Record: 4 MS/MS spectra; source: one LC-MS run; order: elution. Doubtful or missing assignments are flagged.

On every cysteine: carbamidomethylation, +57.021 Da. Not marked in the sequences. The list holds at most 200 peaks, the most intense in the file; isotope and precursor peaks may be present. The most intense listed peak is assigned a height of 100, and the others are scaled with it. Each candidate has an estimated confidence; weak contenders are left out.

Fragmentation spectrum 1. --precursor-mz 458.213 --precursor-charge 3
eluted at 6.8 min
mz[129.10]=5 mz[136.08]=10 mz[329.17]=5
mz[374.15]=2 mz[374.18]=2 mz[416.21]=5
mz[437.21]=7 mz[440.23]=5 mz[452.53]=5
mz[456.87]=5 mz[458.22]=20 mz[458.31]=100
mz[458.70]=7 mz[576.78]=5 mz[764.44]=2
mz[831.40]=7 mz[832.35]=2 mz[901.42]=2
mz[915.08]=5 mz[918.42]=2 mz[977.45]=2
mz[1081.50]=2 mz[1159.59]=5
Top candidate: YGAYSPCSPKDK - fairly high, 85% / other - very low, 15%
Bond coverage: 4 of 11
Stretches of unproven order: Y1-G2, P6-K12
Explained peaks: y1-H2O (129.10), immonium Y (136.08), y7++ (416.21), prec-NH3+++ (452.53), prec+++ (458.22), y10++ (576.78), y7 (831.40), y8-NH3 (901.42), y8 (918.42), y9 (1081.50)

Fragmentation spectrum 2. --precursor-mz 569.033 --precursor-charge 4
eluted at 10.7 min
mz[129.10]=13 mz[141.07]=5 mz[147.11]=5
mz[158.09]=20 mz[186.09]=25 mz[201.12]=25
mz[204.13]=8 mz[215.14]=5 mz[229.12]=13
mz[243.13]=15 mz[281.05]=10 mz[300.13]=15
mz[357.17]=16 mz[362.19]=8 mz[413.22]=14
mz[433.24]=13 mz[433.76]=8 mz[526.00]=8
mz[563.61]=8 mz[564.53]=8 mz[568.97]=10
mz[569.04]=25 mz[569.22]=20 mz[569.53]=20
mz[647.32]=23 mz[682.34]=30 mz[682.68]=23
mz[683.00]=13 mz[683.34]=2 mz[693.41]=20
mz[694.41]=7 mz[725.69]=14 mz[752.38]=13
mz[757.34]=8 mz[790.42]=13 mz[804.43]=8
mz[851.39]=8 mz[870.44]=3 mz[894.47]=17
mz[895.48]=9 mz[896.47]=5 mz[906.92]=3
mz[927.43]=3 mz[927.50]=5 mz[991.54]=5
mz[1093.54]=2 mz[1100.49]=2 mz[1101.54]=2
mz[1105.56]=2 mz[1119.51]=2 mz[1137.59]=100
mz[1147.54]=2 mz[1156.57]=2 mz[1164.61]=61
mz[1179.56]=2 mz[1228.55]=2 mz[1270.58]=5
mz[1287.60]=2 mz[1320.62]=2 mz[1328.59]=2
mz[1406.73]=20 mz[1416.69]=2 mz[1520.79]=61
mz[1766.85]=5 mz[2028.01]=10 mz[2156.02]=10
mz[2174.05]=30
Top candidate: VEQQRDEEGKFHSELVSAGK - fairly high, 90%
Bond coverage: 8 of 19
Stretches of unproven order: Q4-F11, S13-L15, V16-A18
Explained peaks: y1 (147.11), a2 (201.12), y2 (204.13), b2 (229.12), b3 (357.17), prec-H2O++++ (564.53), y18+++ (682.34), y8 (790.42), b15++ (906.92), y9 (927.50), y18-NH3 (2028.01), y19-H2O (2156.02), y19 (2174.05)

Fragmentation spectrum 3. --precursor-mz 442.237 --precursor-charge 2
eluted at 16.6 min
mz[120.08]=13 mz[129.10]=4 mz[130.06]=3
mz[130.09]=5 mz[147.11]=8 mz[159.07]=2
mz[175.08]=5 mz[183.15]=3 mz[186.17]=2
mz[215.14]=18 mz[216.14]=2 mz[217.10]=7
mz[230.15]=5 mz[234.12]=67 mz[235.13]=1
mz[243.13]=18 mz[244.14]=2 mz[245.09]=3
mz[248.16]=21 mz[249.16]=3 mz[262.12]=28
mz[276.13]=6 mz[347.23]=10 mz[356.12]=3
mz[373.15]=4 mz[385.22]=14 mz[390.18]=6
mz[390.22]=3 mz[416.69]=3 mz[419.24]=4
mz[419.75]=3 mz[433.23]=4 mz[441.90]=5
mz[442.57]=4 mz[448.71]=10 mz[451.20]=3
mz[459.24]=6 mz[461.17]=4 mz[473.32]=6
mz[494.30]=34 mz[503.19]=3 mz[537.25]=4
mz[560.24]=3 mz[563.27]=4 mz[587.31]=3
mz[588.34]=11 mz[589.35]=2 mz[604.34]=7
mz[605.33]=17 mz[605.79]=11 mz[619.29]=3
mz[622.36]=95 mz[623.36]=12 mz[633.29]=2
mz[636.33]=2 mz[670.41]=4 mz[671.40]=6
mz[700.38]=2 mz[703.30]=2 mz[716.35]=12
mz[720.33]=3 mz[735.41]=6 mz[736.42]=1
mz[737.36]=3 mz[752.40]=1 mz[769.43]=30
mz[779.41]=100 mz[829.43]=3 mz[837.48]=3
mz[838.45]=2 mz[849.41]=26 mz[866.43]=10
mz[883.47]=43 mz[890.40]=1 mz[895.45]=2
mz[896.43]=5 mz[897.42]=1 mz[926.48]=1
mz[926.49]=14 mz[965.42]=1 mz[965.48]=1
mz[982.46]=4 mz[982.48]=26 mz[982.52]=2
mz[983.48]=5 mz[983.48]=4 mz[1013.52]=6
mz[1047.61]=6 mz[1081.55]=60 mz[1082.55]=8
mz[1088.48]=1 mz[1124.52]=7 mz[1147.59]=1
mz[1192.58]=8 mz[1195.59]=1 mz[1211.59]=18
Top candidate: NFQFVTK - fairly high, 95%
Bond coverage: 6 of 6
Stretches of unproven order: none
Explained peaks: immonium F (120.08), y1-H2O (129.10), y1-NH3 (130.09), y1 (147.11), y2-H2O (230.15), a2 (234.12), a2 isotope (235.13), b2-NH3 (245.09), y2 (248.16), y2 isotope (249.16), b2 (262.12), internal FQ (276.13), y3 (347.23), b3-NH3 (373.15), y6++ (385.22), b3 (390.18), prec-H2O++ (433.23), y4 (494.30), b4 (537.25), y5-H2O (604.34), y5-NH3 (605.33), b5-NH3 (619.29), y5 (622.36), y5 isotope (623.36), b6-NH3 (720.33), b6 (737.36), y6-NH3 (752.40), y6 (769.43), prec (883.47)

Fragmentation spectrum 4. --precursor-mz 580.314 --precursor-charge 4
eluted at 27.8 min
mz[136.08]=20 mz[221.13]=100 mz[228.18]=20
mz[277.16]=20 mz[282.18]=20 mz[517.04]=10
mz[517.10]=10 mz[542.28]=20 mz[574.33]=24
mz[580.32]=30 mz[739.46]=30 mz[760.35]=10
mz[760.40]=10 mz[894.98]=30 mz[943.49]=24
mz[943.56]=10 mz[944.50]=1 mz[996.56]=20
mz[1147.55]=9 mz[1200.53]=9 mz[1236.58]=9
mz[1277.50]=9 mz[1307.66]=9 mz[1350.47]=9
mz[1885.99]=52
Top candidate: TFALPPHLEGQKEMPWPLVK - low, 55% / other - low, 45%
Explained peaks: a2 (221.13), y6 (739.46), y15++ (894.98), y16++ (943.49), y16 (1885.99)

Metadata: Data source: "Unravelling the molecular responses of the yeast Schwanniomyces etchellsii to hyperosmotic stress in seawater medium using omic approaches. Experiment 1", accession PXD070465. Recorded for this sample: organism: Schwanniomyces etchellsii; strain: CECT 11406; material: yeast cells. Digestion enzyme: trypsin. Data acquired on TripleTOF 6600+.